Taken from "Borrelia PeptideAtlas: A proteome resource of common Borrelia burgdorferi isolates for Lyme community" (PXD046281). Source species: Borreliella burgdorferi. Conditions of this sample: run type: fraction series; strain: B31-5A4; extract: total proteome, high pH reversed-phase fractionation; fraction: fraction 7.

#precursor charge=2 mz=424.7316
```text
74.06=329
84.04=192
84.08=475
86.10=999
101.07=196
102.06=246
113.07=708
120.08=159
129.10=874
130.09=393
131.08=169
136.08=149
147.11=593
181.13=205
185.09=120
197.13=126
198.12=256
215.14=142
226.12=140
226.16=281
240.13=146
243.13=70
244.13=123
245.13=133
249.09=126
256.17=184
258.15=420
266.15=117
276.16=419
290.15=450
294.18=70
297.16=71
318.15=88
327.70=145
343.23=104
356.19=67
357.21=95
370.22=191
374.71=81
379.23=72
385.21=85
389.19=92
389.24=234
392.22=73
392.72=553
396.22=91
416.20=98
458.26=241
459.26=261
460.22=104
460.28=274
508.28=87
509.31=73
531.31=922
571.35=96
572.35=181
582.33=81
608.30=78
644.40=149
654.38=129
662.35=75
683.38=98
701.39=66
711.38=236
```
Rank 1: [+42.0106]-QFAAEIK, probability 75% or [+42.0106]-QFAAIEK, probability 20%
These differ by one swap of neighbours.
Neutral mass: 847.449 Da
Fragment annotation, taking the likeliest candidate:
y(1)	147.11
y(3)	389.24
y(4)	460.28
y(5)	531.31
b(2)	318.15
b(3)	389.19
b(4)	460.22
y(1)-H2O	129.10
y(1)-NH3	130.09
a(2)	290.15
AAEI internal	385.21
immonium E-H2O	84.04
immonium K-NH3	84.08
immonium L/I	86.10
immonium Q	101.07
immonium E	102.06
immonium F	120.08